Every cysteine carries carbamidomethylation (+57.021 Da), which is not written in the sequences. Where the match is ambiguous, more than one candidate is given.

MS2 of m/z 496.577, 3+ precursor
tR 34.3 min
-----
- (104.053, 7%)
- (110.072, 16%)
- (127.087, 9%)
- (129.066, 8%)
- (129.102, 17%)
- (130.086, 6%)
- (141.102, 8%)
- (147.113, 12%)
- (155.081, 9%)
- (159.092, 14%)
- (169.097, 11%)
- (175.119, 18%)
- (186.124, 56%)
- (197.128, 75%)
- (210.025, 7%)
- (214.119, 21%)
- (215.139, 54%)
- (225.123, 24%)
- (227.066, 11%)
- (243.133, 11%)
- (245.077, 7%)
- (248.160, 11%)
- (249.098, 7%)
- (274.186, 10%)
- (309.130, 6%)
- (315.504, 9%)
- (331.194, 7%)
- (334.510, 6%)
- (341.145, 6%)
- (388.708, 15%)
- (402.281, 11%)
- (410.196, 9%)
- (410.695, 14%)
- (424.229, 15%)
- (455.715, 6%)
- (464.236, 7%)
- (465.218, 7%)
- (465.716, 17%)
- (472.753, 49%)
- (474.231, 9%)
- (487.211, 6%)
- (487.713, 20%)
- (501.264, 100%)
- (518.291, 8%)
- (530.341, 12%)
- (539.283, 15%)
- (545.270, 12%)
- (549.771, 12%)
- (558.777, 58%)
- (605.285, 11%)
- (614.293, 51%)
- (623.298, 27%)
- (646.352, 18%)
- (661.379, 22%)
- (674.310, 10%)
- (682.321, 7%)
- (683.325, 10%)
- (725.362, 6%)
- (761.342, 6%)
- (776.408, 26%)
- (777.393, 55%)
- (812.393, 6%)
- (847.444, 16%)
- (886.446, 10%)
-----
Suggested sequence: ELEDGPADMQKVR
P(correct): 0.99
Other candidates: none
Mods: none
Molecular formula: C61H102N18O23S
Intensity explained: 53%
Backbone bonds with an ion: 11 of 12
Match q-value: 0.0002
Protein match: Pogo transposable element with KRAB domain (POGK, Q9P215)
Protein positions: 25-37
Species: Homo sapiens
Precursor neutral mass: 1486.709 Da
Order taken from the database: E1-L2
Interpreted peaks: 104.053 [immonium M], 127.087 [internal GP-CO], 141.102 [internal PA-CO], 155.081 [internal GP], 169.097 [internal PA], 175.119 [y1], 215.139 [a2], 225.123 [b2-H2O], 227.066 [internal ED-H2O], 243.133 [b2], 245.077 [internal ED], 274.186 [y2], 331.194 [y5^2], 341.145 [internal DGPA], 388.708 [y6^2], 402.281 [y3], 424.229 [y7^2], 464.236 [y8-NH3^2], 472.753 [y8^2], 501.264 [y9^2], 530.341 [y4], 549.771 [y10-H2O^2], 558.777 [y10^2], 614.293 [y11-H2O^2], 623.298 [y11^2], 661.379 [y5], 776.408 [y6], 847.444 [y7]

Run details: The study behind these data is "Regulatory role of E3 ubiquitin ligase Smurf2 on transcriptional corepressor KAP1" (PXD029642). The sample under study is from Homo sapiens. Experimental condition: strain: HEK293T; material: cells; genotype: FLAG-KAP1 overexpression. Cleavage enzyme: trypsin. Fragmentation by HCD; spectra measured on Q Exactive.